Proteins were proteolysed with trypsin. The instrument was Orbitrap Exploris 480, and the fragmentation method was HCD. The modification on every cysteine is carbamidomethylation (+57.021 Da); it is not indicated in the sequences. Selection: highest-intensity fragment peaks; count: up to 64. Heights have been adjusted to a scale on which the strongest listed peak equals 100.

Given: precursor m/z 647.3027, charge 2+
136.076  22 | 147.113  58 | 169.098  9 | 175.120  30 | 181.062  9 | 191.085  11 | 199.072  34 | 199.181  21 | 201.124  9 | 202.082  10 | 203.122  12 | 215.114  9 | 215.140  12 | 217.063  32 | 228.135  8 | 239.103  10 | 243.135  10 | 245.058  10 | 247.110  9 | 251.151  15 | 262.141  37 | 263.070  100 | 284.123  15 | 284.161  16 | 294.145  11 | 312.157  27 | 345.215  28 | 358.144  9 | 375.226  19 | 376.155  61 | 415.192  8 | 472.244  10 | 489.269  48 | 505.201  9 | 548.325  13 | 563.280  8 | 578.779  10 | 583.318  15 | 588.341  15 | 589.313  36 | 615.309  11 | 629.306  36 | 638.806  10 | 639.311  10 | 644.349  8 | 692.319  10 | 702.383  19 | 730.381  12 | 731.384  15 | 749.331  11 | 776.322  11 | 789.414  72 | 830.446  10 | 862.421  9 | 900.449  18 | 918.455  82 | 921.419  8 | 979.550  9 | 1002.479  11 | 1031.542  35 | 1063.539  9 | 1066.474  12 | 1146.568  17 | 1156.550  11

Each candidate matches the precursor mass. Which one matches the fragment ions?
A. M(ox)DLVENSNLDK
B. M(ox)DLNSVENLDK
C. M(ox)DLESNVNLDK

C
Matching the b and y ions to the spectrum gives 9 for A, 9 for B and 13 for C.

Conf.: 99%
Fragment assignments: [(147.113, "y1"), (262.141, "y2"), (375.226, "y3"), (489.269, "y4"), (588.341, "y5"), (702.383, "y6"), (789.414, "y7"), (918.455, "y8"), (1031.542, "y9"), (1146.568, "y10"), (263.070, "b2"), (376.155, "b3"), (505.201, "b4"), (472.244, "y4-NH3"), (900.449, "y8-H2O"), (199.072, "b2-CH4SO"), (245.058, "b2-H2O"), (312.157, "b3-CH4SO"), (358.144, "b3-H2O"), (615.309, "p-CH4SO++"), (202.082, "int. SN"), (215.140, "int. LE-CO"), (228.135, "int. NL"), (243.135, "int. LE")]